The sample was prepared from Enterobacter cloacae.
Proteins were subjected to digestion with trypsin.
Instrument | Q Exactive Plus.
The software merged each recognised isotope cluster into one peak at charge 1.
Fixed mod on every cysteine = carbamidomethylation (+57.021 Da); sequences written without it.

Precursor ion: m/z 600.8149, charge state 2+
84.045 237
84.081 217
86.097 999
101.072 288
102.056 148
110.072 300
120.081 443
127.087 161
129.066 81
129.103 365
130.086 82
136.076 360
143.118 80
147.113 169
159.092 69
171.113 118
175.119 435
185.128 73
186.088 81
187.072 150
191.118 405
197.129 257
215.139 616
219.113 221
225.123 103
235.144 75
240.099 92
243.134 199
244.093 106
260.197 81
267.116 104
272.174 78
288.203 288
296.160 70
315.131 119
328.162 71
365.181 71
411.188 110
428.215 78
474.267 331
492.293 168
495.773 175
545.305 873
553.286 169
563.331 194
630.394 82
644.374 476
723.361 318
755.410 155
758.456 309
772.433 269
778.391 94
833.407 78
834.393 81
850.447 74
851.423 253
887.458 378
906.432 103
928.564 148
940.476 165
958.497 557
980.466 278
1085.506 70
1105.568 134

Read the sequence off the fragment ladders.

Charge 2+ and m/z 600.8149 put the neutral mass of the precursor at 1199.615 Da.

y ladder as read from the C-terminus, with water plus a proton (19.018) as the base:
y1 175.119: +156.101 = R
y2 288.203: +113.084 = L/I
y? 474.267: +186.064 = a gap, perhaps W, or A + D, or E + G
y? 545.305: +71.038 = A
y? 644.374: +99.069 = V
y? 772.433: +128.059 = Q
y? 887.458: +115.025 = D
y? 958.497: +71.039 = A
Mass difference, last y ion to MH+: 242.13 = a gap, perhaps E + L/I, or K + N

Together the steps give <gap 242.13>ADQVA<gap 186.064>LR, with each open stretch written as its mass. Any L could be I.

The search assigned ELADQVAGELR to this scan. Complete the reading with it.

EL accounts for the 242.13 gap (calc. 242.127).
GE accounts for the 186.064 gap (calc. 186.064).
Peptide mass: 1199.615 Da (calculated).

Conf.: almost certain
Fragment annotation:
y1 175.12
y2 288.20
y4 474.27
y5 545.31
y6 644.37
y7 772.43
y8 887.46
y9 958.50
b2 243.13
y7-NH3 755.41
b2-H2O 225.12
b3-H2O 296.16
b4-H2O 411.19
a1 102.06
a2 215.14
internal-AG 129.07
internal-VA-CO 143.12
internal-VA 171.11
internal-LA 185.13
internal-AD 187.07
internal-DQ 244.09
internal-ADQ 315.13
internal-LADQ 428.22
immonium E-H2O 84.05
immonium L/I 86.10
immonium Q 101.07